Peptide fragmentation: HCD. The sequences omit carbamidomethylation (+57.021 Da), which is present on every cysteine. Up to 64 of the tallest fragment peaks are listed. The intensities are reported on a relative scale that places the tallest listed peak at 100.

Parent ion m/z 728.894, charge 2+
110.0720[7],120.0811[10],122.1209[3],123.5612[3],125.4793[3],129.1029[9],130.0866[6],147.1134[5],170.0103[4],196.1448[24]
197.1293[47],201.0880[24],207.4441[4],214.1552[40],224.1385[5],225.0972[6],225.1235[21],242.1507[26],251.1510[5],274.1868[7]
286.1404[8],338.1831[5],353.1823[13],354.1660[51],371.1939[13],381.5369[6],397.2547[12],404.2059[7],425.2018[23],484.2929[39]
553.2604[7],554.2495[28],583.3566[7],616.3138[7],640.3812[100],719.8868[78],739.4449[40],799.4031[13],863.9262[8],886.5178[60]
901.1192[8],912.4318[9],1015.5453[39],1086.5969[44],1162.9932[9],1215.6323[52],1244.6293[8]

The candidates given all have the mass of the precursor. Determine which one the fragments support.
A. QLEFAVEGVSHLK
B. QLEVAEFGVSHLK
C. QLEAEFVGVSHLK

C: QLEAEFVGVSHLK.

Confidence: high
Annotation: immonium H 110.07 | immonium F 120.08 | y1-H2O 129.10 | y1-NH3 130.09 | y1 147.11 | int. EA 201.09 | a2 214.16 | b2-H2O 224.14 | int. SH 225.10 | b2-NH3 225.12 | b2 242.15 | int. HL 251.15 | int. SHL 338.18 | b3-H2O 353.18 | b3-NH3 354.17 | b3 371.19 | y3 397.25 | b4-NH3 425.20 | y4 484.29 | b5-H2O 553.26 | b5-NH3 554.25 | y5 583.36 | y6 640.38 | precursor-H2O^2 719.89 | y7 739.44 | b7-H2O 799.40 | y8 886.52 | y9 1015.55 | y10 1086.60 | y11 1215.63